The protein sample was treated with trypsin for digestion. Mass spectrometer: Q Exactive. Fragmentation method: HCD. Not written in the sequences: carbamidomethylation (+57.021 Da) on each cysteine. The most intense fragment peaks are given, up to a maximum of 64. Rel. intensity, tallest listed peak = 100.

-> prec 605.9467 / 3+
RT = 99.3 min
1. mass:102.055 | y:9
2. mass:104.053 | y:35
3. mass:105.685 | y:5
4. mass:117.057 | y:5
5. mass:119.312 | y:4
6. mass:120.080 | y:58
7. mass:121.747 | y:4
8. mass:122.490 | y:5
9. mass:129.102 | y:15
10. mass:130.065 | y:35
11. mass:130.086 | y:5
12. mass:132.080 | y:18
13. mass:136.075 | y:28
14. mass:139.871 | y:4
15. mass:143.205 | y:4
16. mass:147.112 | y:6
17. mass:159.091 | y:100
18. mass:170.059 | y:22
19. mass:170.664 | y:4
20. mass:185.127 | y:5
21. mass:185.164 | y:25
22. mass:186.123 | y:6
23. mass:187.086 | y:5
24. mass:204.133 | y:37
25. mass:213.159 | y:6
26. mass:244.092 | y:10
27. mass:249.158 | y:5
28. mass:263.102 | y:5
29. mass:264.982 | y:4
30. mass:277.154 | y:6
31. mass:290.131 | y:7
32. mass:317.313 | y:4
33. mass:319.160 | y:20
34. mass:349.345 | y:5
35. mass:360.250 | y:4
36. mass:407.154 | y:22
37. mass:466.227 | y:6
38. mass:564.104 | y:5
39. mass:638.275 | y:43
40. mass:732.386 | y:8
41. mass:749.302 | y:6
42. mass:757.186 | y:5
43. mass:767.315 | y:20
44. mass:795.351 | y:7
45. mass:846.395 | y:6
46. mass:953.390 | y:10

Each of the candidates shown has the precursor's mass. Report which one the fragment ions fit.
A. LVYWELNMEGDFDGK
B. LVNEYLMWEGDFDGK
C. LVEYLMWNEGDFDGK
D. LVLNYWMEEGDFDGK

The answer is B. Matched fragment ions of the b and y series: 7 for A, 9 for B, 7 for C and 7 for D.

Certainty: 99%
Fragment ions:
- 102.06: imm. E
- 104.05: imm. M
- 120.08: imm. F
- 129.10: y(1)-H2O
- 130.09: y(1)-NH3
- 136.08: imm. Y
- 147.11: y(1)
- 159.09: imm. W
- 185.16: a(2)
- 186.12: y(2)-H2O
- 204.13: y(2)
- 213.16: b(2)
- 244.09: int(NE)
- 249.16: int(YL-CO)
- 263.10: int(DF)
- 277.15: int(YL)
- 319.16: y(3)
- 407.15: int(NEY)
- 466.23: y(4)
- 638.28: y(6)
- 732.39: b(6)
- 749.30: y(7)-H2O
- 767.32: y(7)
- 846.40: b(7)-NH3
- 953.39: y(8)